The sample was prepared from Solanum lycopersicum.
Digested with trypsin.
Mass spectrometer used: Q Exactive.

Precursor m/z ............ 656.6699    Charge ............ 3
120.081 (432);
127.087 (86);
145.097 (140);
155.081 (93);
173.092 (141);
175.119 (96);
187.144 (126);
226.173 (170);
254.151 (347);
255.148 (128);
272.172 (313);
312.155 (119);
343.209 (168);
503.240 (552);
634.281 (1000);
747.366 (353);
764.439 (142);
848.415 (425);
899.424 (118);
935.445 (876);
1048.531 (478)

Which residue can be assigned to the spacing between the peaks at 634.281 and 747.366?
Measured gap 113.085 versus residue mass 113.084: a match to leucine or isoleucine (L/I).

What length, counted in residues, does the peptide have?
18 residues.

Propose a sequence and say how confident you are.
ATVFATDTILSTLMC[Carbamidomethyl]APR - firm

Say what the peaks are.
{"imm F": 120.081, "a2": 145.097, "b2-H2O": 155.081, "b2": 173.092, "y1": 175.119, "b3-H2O": 254.151, "y2-NH3": 255.148, "y2": 272.172, "y3": 343.209, "y4": 503.240, "y5": 634.281, "y6": 747.366, "y7": 848.415, "y8": 935.445, "y9": 1048.531}